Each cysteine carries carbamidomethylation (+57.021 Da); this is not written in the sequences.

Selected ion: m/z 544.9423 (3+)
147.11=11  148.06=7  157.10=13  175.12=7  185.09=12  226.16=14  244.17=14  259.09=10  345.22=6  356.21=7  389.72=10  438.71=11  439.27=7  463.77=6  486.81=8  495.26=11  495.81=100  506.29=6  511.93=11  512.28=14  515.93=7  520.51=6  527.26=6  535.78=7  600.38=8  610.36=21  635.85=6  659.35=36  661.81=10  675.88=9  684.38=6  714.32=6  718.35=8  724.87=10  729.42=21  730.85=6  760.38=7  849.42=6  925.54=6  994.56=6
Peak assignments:
mz,ion
147.11,y1
157.10,a2
185.09,b2
226.16,y2-H2O
244.17,y2
356.21,y6-H2O++
515.93,y13+++
600.38,y5
610.36,y11-H3PO4++
659.35,y11++
675.88,y12-H3PO4++
724.87,y12++
729.42,y6
925.54,y8
994.56,y9-H3PO4
Call: SPMPKS[+79.9663]PVEEVKPK
Probability: 0.99
Modifications: phosphorylation on S6
Precursor mass error: +3.5 ppm
Intensity explained: 40%
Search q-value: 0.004
Source protein: Neurofilament medium polypeptide (Nefm, P08553)
Protein positions: 605-618
Taxon: Mus musculus
Observed mass: 1631.805 Da
Residues whose order the peaks leave open: P4-S6, P7-V8, E10-K12

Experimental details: Species of origin: Mus musculus. Peptides were generated by digestion with trypsin. Instrument = Orbitrap Fusion Lumos; fragmentation = HCD.